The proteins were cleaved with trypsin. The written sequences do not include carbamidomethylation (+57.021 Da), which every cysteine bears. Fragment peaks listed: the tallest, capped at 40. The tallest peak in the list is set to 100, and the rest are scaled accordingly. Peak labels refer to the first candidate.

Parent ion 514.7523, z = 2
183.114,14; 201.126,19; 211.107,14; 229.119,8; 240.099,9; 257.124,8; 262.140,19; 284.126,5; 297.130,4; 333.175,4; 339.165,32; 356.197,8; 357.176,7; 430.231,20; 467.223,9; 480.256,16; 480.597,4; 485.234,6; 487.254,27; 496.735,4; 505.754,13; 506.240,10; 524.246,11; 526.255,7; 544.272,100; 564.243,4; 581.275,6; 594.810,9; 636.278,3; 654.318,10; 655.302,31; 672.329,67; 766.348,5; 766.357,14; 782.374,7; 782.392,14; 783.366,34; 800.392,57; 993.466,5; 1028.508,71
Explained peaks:
m/z 262.140: y2 +DK
m/z 333.175: y3 +A
m/z 430.231: y4 +P
m/z 487.254: y5 +G
m/z 544.272: y6 +G
m/z 672.329: y7 +Q
m/z 800.392: y8 +Q
m/z 229.119: b2 +EV
m/z 357.176: b3 +Q
m/z 485.234: b4 +Q
m/z 526.255: y6-H2O
m/z 654.318: y7-H2O
m/z 655.302: y7-NH3
m/z 782.374: y8-H2O
m/z 783.366: y8-NH3
m/z 211.107: b2-H2O
m/z 339.165: b3-H2O
m/z 467.223: b4-H2O
m/z 524.246: b5-H2O
m/z 581.275: b6-H2O
m/z 201.126: a2
m/z 505.754: p-H2O++
m/z 506.240: p-NH3++
m/z 1028.508: p
m/z 257.124: internal-QQ
m/z 284.126: internal-PAD
m/z 356.197: internal-VQQ
Possible peptides:
- EVQQGGPADK (high, 99%)
Modifications: none | Chemical formula: C42H69N13O17 | Monoisotopic mass: 1027.4934 Da | Backbone bonds with an ion: 7 of 9 | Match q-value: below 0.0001 | Precursor neutral mass: 1027.490 Da | Order not shown by the fragments: E1-V2, D9-K10